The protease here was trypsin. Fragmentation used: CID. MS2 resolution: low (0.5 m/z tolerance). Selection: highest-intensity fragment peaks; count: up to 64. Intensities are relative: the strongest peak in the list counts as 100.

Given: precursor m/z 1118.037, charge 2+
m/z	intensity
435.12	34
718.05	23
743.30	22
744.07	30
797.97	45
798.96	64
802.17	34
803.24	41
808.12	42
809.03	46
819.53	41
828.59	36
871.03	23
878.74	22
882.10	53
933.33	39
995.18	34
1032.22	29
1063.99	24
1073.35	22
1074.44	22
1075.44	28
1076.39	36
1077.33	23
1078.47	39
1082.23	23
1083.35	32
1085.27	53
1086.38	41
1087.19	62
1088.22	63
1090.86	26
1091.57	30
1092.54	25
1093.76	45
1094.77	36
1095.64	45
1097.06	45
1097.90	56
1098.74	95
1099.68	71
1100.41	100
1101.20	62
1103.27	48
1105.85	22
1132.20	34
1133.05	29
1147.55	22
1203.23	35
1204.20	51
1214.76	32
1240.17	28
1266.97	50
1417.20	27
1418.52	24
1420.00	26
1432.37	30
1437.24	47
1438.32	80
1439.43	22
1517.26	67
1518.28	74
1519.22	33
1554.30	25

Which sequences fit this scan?
GFFEVTHDVAHLTC(cam)ADFLR (confident, 99%)

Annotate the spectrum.
435.12 -> y3, 828.59 -> y14++, 933.33 -> b8, 1075.44 -> a10

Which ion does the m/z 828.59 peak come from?
m/z: 828.59 | Ion: y14++ | Description: the last 14 residues (THDVAHLTCADFLR), charge 2+